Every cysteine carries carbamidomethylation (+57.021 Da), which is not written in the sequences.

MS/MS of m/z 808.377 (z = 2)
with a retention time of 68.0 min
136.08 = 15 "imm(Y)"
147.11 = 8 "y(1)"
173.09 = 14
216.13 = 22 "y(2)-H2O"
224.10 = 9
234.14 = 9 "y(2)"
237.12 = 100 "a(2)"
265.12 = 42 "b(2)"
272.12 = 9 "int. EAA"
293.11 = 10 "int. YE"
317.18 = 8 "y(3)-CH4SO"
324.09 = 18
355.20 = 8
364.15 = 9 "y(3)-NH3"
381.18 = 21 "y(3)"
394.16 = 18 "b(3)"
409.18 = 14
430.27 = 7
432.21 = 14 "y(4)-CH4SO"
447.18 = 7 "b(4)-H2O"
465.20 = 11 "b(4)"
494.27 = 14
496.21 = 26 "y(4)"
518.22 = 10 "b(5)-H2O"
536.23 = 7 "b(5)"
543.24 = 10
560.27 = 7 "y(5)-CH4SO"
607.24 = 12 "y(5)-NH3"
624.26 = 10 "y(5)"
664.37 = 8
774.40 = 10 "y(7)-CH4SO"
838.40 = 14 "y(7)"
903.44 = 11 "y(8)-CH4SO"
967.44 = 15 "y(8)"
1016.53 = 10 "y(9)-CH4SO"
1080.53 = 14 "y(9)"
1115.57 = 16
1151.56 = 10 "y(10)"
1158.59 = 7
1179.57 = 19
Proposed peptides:
  TYEAALETIQN(deam)M(ox)SK	secure
PTMs: deamidation on N11 and oxidation on M12
Chemical formula: C68H110N16O27S
Explained intensity: 76%
Backbone bonds with an ion: 11 of 13
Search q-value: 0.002
Protein match: 26S proteasome non-ATPase regulatory subunit 11 (PSMD11, O00231)
Position in protein: 396-409
Organism: Homo sapiens

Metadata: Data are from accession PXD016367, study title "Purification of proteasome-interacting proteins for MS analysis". Species: Homo sapiens. Conditions of this sample: strain: HCT116; material: cells; genotype: PSMD6-EGFP-3xFLAG knock-in (homozygous); treatment: formaldehyde cross-linking 0.2%; extract: anti-FLAG pull-down, FLAG peptide elution. Peptides were produced with trypsin as the protease. Tandem mass spectra were obtained on Q Exactive by means of HCD fragmentation.